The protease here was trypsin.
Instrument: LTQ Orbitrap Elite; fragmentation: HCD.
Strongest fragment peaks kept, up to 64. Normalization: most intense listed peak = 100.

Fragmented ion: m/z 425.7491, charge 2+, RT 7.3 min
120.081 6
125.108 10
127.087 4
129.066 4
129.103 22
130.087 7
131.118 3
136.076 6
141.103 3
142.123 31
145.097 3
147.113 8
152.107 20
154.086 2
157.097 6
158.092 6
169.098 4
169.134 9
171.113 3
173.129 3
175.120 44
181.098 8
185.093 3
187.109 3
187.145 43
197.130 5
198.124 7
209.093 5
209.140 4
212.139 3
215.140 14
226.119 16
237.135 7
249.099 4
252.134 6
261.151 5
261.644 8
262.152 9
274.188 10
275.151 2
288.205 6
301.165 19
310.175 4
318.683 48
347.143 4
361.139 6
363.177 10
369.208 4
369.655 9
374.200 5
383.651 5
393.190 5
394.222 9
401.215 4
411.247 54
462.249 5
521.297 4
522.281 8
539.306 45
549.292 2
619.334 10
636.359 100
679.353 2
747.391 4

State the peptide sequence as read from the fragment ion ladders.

The precursor ion at m/z 425.7491 carries charge 2+, so its neutral mass is 849.484 Da.

y series read C-terminus first; origin at water plus a proton (19.018):
y1 175.120: +156.102 = R
y2 274.188: +99.068 = V
y3 411.247: +137.059 = H
y4 539.306: +128.059 = Q
y5 636.359: +97.053 = P
Mass difference, last y ion to MH+: 214.13 = a gap consistent with L/I + T

Together the steps give [214.13 Da]PQHVR, with each open stretch written as its mass.

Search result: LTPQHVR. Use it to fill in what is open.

LT weighs 214.132, for the gap of 214.13.
Calculated mass 849.482 Da; observed 849.484 Da.

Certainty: 0.99
Labelled peaks: 158.092 [y1-NH3]; 175.120 [y1]; 187.145 [a2]; 197.130 [b2-H2O]; 198.124 [internal-PQ-CO]; 209.140 [internal-HV-CO]; 215.140 [b2]; 226.119 [internal-PQ]; 237.135 [internal-HV]; 261.644 [y4-NH3++]; 274.188 [y2]; 318.683 [y5++]; 363.177 [internal-PQH]; 369.208 [y6++]; 394.222 [y3-NH3]; 411.247 [y3]; 462.249 [internal-PQHV]; 521.297 [y4-H2O]; 522.281 [y4-NH3]; 539.306 [y4]; 619.334 [y5-NH3]; 636.359 [y5]